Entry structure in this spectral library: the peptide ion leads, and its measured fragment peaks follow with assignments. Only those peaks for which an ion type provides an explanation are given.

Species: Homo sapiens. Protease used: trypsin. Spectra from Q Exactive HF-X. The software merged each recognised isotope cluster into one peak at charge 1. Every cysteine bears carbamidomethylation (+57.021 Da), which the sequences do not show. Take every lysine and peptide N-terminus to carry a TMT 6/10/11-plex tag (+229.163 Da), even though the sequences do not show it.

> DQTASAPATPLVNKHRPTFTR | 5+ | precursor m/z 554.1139
110.072	40	Imm-H
112.087	3	Imm-R-17
120.081	4	Imm-F
141.103	20	AP-28 internal
145.098	2	TA-28 internal
158.093	3	y1-17
169.098	29	AP internal
173.093	4	TA internal
175.119	19	y1
183.150	3	PL-28 internal
199.108	2	TP internal
211.145	3	PL internal
214.119	2	VN internal
230.171	43	tag ion
252.135	3	PAT-18 internal
270.146	7	PAT internal
345.198	11	b1
473.257	21	b2
546.309	9	a3
556.295	25	b3-18
574.305	28	b3
621.337	8	y5
627.332	6	b4-18
645.342	16	b4
684.893	3	y9-17^2
704.380	3	a5
714.364	29	b5-18
732.374	16	b5
803.412	6	b6
889.518	4	y13-18^2
1385.801	3	y9
1467.842	4	y10-17
1484.870	6	y10
1580.928	3	y11-17
1597.954	9	y11
1677.981	24	y12-17
1695.007	100	y12
1779.031	3	y13-17
1780.040	4	y13-17 isotope
1796.055	35	y13
1850.072	5	y14-17
1867.093	34	y14
1946.133	8	y15-18
1964.144	54	y15
Estimated confidence: almost certain, 99%

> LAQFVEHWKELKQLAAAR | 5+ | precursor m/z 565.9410
101.071	8	Imm-Q
102.055	10	Imm-E
110.072	46	Imm-H
120.081	81	Imm-F
158.093	6	y1-17
159.092	17	Imm-W
175.119	29	y1
229.130	4	y2-17
230.171	51	tag ion
249.099	6	EH-18 internal
267.109	9	EH internal
296.151	4	HW-28 internal
315.260	7	a1
317.194	3	y3
324.147	4	HW internal
343.255	22	b1
386.298	4	a2
388.231	6	y4
414.293	38	b2
501.316	4	y5
514.357	11	a3
542.352	100	b3
600.393	3	KEL internal
629.375	5	y6
661.426	15	a4
672.393	6	b4-17
689.421	54	b4
788.489	14	b5
810.448	4	EHWK internal
917.532	20	b6
986.633	11	y7
1054.591	7	b7
1099.719	11	y8
1228.761	16	y9
1586.020	34	y10
1597.929	4	b9
1726.972	6	b10
1772.099	83	y11
1892.133	3	y12-17
1909.159	76	y12
2020.191	21	y13-18
2038.202	63	y13
2137.271	23	y14
2197.316	4	b12
2284.339	13	y15
2325.378	3	b13
2395.381	3	y16-17
Estimated confidence: almost certain, 99%

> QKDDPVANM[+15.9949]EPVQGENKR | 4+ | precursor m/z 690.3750
101.071	2	Imm-Q
102.055	1	Imm-E
169.134	7	PV-28 internal
175.119	5	y1
186.088	1	AN internal
197.129	3	PV internal
213.087	1	DP internal
230.171	21	tag ion
268.166	1	PVA internal
325.188	1	PVQ internal
358.229	2	b1
382.210	1	PVAN internal
629.394	2	y3-17
646.421	3	y3
715.488	1	b2
815.459	1	y5-17
830.515	14	b3
832.483	2	y5
927.530	2	b4-18
943.520	1	y6-17
945.543	100	b4
960.545	3	y6
1042.597	4	b5
1113.674	4	a6
1139.641	2	y8-17
1141.665	8	b6
1156.667	27	y8
1212.703	6	b7
1267.695	1	y9-18
1285.708	3	y9
1298.749	2	a8
1326.746	7	b8
1368.742	2	y10-64
1409.785	2	b9-64
1482.792	4	y11-64
1538.828	4	b10-64
1546.789	1	y11
1553.828	9	y12-64
1602.820	1	b10
1652.896	2	y13-64
1749.950	23	y14-64
1813.947	2	y14
1864.975	2	y15-64
Estimated confidence: almost certain, 99%